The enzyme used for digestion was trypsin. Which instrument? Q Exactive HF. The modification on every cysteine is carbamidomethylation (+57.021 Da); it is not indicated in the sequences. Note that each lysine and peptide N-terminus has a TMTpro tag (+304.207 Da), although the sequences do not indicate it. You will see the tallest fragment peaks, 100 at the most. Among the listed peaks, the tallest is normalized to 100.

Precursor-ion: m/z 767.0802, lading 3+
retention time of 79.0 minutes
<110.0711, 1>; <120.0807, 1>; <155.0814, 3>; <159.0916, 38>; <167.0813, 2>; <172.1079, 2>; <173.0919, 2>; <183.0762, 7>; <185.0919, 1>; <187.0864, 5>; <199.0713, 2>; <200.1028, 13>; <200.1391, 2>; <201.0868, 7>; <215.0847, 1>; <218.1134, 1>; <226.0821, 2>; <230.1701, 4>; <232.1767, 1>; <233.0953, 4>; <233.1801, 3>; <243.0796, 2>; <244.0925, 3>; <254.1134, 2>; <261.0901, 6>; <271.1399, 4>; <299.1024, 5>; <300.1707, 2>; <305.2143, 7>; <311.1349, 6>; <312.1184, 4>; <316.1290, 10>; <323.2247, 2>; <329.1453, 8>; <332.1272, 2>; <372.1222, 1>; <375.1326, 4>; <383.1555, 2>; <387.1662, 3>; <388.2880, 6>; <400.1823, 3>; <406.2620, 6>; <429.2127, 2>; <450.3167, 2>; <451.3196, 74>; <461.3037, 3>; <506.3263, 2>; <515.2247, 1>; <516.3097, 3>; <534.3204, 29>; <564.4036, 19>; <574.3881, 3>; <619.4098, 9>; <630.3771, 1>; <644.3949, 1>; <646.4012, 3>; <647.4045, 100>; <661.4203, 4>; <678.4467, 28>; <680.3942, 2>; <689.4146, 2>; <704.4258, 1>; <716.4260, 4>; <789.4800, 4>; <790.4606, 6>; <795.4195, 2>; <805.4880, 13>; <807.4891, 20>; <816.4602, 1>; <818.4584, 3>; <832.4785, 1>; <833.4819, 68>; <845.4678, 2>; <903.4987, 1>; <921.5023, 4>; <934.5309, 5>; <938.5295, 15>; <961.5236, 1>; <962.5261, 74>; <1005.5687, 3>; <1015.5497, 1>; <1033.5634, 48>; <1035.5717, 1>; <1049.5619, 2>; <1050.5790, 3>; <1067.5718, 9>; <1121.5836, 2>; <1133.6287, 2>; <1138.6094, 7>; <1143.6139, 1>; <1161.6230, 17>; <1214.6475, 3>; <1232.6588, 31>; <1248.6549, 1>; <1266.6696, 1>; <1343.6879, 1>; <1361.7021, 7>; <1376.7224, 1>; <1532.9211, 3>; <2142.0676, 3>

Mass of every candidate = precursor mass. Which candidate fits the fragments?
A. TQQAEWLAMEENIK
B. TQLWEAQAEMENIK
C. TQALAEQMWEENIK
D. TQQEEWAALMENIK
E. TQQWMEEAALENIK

B
The b and y ion matches total 10 for A, 17 for B, 7 for C, 8 for D and 6 for E.

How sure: near certain
Interpreted peaks: 647.4045 [b3+], 962.5261 [b5+], 451.3196 [y1+], 833.4819 [b4+], 1033.5634 [b6+], 159.0916 [imm(W)], 1232.6588 [b8+], 534.3204 [b2+], 678.4467 [y3+], 807.4891 [y4+], 564.4036 [y2+], 1161.6230 [b7+], 938.5295 [y5+], 200.1028 [int(AQ)], 805.4880 [a4+], 316.1290 [int(WE)], 1067.5718 [y6+], 619.4098 [a3+], 329.1453 [int(EAQ)], 183.0762 [int(EA-H2O)], 1138.6094 [y7+], 1361.7021 [b9+], 201.0868 [int(EA)], 305.2143 [whole tag], 261.0901 [int(EM)], 406.2620 [b1+], 790.4606 [y4-NH3+], 311.1349 [int(EAQ-H2O)], 934.5309 [a5+], 789.4800 [y4-H2O+], 661.4203 [y3-NH3+], 921.5023 [y5-NH3+], 233.0953 [int(EM-CO)], 271.1399 [int(AQA)], 375.1326 [int(MEN)], 516.3097 [b2-H2O+], 400.1823 [int(EAQA)], 387.1662 [int(WEA)], 244.0925 [int(EN)], 1005.5687 [a6+], 1214.6475 [b8-H2O+], 1133.6287 [a7+], 1121.5836 [y7-NH3+], 300.1707 [int(LW)], 243.0796 [int(EM-H2O)], 173.0919 [int(EA-CO)], 226.0821 [int(EN-H2O)], 172.1079 [int(AQ-CO)], 1049.5619 [y6-H2O+], 429.2127 [int(LWE)], 506.3263 [a2+], 332.1272 [int(AEM)], 515.2247 [int(WEAQ)], 630.3771 [b3-NH3+], 1015.5497 [b6-H2O+], 1143.6139 [b7-H2O+], 1343.6879 [b9-H2O+], 1248.6549 [y8-H2O+], 816.4602 [b4-NH3+], 1266.6696 [y8+]